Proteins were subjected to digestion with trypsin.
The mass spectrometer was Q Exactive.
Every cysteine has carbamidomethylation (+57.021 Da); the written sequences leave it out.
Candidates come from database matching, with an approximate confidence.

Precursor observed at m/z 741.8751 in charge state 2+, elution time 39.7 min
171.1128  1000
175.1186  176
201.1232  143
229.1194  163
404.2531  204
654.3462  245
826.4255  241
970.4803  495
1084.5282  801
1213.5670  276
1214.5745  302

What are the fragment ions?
{"171.11": "b2", "201.12": "int TV", "229.12": "int VE", "404.25": "y4", "654.35": "y6", "826.43": "y8", "970.48": "y10", "1084.53": "y11", "1213.57": "y12", "1214.57": "y12 isotope"}

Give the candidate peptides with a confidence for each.
VAVENGSATSYGTVK
Posterior probability: 0.99

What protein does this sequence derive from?
Uncharacterized protein (THAPSDRAFT_21455, B8BVC4, Thalassiosira pseudonana), residues 386 to 400.

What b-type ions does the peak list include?
b2.

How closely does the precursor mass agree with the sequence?
From the calculated m/z, 741.8754, an error of -0.4 ppm follows.